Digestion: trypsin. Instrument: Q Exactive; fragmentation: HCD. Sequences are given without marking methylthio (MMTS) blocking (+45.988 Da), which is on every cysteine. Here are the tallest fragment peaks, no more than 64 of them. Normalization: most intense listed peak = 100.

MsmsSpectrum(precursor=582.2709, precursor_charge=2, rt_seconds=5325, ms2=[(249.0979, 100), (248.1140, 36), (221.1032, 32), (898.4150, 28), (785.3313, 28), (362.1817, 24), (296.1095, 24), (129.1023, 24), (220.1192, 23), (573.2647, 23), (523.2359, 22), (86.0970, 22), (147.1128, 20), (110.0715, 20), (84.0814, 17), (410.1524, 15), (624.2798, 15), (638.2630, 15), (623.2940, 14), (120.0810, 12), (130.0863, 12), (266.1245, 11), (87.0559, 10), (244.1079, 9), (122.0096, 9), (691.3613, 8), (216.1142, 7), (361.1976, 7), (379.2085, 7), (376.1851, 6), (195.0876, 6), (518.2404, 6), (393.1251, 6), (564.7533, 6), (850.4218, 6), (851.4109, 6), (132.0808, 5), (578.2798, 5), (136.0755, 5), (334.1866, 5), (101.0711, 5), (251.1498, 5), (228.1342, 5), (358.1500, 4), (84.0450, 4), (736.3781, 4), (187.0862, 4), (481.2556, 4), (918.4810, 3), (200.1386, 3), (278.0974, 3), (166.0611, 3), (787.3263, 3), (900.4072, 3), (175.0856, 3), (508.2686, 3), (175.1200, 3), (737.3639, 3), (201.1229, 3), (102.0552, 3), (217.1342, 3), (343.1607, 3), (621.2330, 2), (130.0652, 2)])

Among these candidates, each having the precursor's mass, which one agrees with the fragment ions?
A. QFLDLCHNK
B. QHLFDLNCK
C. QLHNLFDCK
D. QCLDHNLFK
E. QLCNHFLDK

Answer: B

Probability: 99%
Identified fragments: 147.1128 [y1] | 296.1095 [y2] | 410.1524 [y3] | 523.2359 [y4] | 638.2630 [y5] | 785.3313 [y6] | 898.4150 [y7] | 518.2404 [y8^2] | 266.1245 [b2] | 379.2085 [b3] | 129.1023 [y1-H2O] | 130.0863 [y1-NH3] | 278.0974 [y2-H2O] | 393.1251 [y3-NH3] | 621.2330 [y5-NH3] | 248.1140 [b2-H2O] | 249.0979 [b2-NH3] | 361.1976 [b3-H2O] | 362.1817 [b3-NH3] | 508.2686 [b4-H2O] | 623.2940 [b5-H2O] | 624.2798 [b5-NH3] | 736.3781 [b6-H2O] | 737.3639 [b6-NH3] | 850.4218 [b7-H2O] | 851.4109 [b7-NH3] | 101.0711 [a1] | 573.2647 [precursor-H2O^2] | 200.1386 [int. LN-CO] | 228.1342 [int. LN] | 251.1498 [int. HL] | 343.1607 [int. DLN] | 376.1851 [int. LFD] | 84.0450 [Imm-Q-NH3] | 84.0814 [Imm-K-NH3] | 86.0970 [Imm-L/I] | 87.0559 [Imm-N] | 110.0715 [Imm-H] | 120.0810 [Imm-F]